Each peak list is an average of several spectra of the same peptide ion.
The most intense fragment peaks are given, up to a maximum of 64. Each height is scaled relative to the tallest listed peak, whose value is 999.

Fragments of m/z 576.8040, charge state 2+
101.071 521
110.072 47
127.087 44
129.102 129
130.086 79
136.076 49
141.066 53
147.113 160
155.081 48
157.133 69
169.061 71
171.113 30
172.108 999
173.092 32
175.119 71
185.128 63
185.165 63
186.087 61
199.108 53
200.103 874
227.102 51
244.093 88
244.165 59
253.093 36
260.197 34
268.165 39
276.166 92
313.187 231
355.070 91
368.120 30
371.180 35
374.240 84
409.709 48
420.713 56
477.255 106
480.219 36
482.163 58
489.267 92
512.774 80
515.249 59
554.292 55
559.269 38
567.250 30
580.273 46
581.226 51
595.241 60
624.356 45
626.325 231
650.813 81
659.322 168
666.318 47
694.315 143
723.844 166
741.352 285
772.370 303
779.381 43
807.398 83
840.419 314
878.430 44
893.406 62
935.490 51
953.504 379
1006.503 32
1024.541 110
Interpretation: (+57.02)-AALVDHDNIK
How sure: firm
Competing matches: none close
Modified residues: carbamidomethylation on the N-terminus | Molecular formula: C49H81N15O17 | Calculated mass: 1151.5935 Da | Bond coverage: 9 of 9 | From protein: Osmotically-inducible protein Y (osmY, P0AFH8) | Protein positions: 65-74 | Species: Escherichia coli
Fragment ions: 101.07 a1 | 110.07 immonium H | 129.10 y1-H2O | 130.09 y1-NH3 | 147.11 y1 | 157.13 int(AL-CO) | 172.11 a2 | 185.13 int(AL) | 200.10 b2 | 253.09 int(DH) | 260.20 y2 | 313.19 b3 | 368.12 int(DHD) | 371.18 y6^2+ | 374.24 y3 | 420.71 y7^2+ | 477.26 y8^2+ | 480.22 int(HDNI) | 482.16 int(DHDN) | 489.27 y4 | 512.77 y9^2+ | 626.33 y5 | 741.35 y6 | 840.42 y7 | 893.41 b8 | 935.49 y8-H2O | 953.50 y8 | 1006.50 b9 | 1024.54 y9

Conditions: Species sampled: Escherichia coli. The technique used to fragment the peptides was HCD.